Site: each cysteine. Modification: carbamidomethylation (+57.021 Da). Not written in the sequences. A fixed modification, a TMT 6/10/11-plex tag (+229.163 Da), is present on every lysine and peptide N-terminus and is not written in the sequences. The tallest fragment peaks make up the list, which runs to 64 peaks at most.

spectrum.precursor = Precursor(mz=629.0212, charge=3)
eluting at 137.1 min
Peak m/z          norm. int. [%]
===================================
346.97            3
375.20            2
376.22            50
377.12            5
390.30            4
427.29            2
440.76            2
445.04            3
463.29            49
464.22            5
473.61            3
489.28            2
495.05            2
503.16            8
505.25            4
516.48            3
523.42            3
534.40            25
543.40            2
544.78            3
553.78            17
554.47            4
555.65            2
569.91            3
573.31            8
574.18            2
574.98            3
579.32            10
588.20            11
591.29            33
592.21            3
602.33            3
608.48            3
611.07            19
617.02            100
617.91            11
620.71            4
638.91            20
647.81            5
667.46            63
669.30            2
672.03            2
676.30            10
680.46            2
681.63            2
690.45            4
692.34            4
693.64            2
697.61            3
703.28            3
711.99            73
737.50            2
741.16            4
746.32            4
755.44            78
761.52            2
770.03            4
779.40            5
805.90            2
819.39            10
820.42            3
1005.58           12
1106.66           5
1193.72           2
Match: LSLFEWTSTGASK, probability 99%
Modifications: only the fixed ones
Precursor error: +1.0 ppm
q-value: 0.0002
Protein's organism: Paratrimastix pyriformis
Measured neutral mass: 1884.042 Da
Stretches of unproven order: L1-L3
Ion assignments: y1+ = 376.22, y2+ = 463.29, y3+ = 534.40, y4+ = 591.29, y5+ = 692.34, y6+ = 779.40, y6++ = 390.30, y7++ = 440.76, y10++ = 672.03, b3+ = 543.40, b4+ = 690.45, b5+ = 819.39, b6+ = 1005.58, b7+ = 1106.66, b7++ = 553.78, b8+ = 1193.72, b9++ = 647.81, b10++ = 676.30, b11++ = 711.99, b12++ = 755.44, y4-H2O+ = 573.31, b8-H2O++ = 588.20, b9-H2O++ = 638.91, b10-H2O++ = 667.46, y1+ M+1 = 377.12, y2+ M+1 = 464.22, y4-H2O+ M+1 = 574.18, y4+ M+1 = 592.21, b5+ M+1 = 820.42

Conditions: The sample derives from Paratrimastix pyriformis. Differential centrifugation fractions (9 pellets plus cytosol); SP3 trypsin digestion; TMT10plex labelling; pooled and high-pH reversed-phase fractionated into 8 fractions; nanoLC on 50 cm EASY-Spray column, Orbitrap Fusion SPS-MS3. Conditions of this sample: material: cells; tmt channels: differential centrifugation subcellular fractions (LOPIT). Protease for the digest: trypsin. Mass spectrometer Orbitrap Fusion, fragmentation CID. Fragments were measured at unit resolution, so match them within 0.5 m/z.